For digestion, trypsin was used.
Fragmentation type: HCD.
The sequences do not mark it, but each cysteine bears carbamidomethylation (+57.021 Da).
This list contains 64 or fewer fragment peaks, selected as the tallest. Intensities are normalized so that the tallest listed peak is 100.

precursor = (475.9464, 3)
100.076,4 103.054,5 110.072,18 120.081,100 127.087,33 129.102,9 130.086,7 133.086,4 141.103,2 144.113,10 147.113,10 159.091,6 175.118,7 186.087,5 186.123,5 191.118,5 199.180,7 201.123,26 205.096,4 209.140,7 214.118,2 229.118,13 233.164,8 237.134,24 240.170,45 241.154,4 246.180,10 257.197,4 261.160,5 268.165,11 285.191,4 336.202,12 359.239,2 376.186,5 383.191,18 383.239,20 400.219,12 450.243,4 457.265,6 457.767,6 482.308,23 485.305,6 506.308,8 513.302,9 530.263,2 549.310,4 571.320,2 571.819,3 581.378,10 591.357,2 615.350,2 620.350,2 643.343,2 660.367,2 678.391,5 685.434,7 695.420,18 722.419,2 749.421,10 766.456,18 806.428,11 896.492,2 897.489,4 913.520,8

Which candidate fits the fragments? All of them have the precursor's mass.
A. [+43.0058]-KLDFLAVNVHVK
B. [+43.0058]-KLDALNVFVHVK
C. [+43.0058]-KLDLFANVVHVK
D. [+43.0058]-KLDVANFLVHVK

C ([+43.0058]-KLDLFANVVHVK).

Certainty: very high, 99%
Interpreted peaks: y1 +K 147.113, y2 +V 246.180, y3 +H 383.239, y4 +V 482.308, y5 +V 581.378, y6 +N 695.420, y7 +A 766.456, y8 +F 913.520, y8++ 457.265, y10++ +DL 571.320, b2 +[+43.0058]-KL 285.191, b3 +D 400.219, b4 +L 513.302, b5 +F 660.367, y1-H2O 129.102, y1-NH3 130.086, y6-NH3 678.391, y8-NH3 896.492, b2-NH3 268.165, b3-NH3 383.191, b5-NH3 643.343, a1 144.113, a2 257.197, a4 485.305, int(AN) 186.087, int(NV-CO) 186.123, int(LD-CO) 201.123, int(VH-CO) 209.140, int(NV) 214.118, int(LD) 229.118, int(LF-CO) 233.164, int(VH) 237.134, int(LF) 261.160, int(VVH) 336.202, int(DLF) 376.186, int(NVVH) 450.243, imm H 110.072, imm F 120.081, y8++ iso1 457.767